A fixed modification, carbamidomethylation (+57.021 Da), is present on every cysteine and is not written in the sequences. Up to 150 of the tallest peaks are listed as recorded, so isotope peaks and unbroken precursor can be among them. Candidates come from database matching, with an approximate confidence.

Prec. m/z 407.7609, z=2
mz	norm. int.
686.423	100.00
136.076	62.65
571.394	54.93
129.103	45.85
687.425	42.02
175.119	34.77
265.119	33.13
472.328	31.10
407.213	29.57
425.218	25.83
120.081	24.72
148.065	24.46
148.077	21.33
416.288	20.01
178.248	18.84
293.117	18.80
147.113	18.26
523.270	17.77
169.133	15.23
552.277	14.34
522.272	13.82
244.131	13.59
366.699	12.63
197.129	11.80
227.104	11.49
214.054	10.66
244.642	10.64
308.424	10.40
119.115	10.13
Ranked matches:
1. KDVIIAR 90%
PTMs: none | Chemical formula: C36H67N11O10 | Precursor mass error: +0.0 ppm | Explained intensity: 38% | Bonds covered: 4 of 6 | Order taken from the database: I4-A6
Matched peaks:
ion	m/z
y6	686.423
y5	571.394
y6 isotope	687.425
y1	175.119
y4	472.328
b2	244.131
b2-NH3	227.104

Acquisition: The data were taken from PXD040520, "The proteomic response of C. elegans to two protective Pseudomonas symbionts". Species of origin: Caenorhabditis elegans. Conditions of this sample: material: whole body; genotype: wild type; treatment: Escherichia coli OP50 (control); time: 12 h post L4 (young adult); medium: peptone-free medium plates. enzyme=trypsin. Acquired on Orbitrap Fusion Lumos with HCD.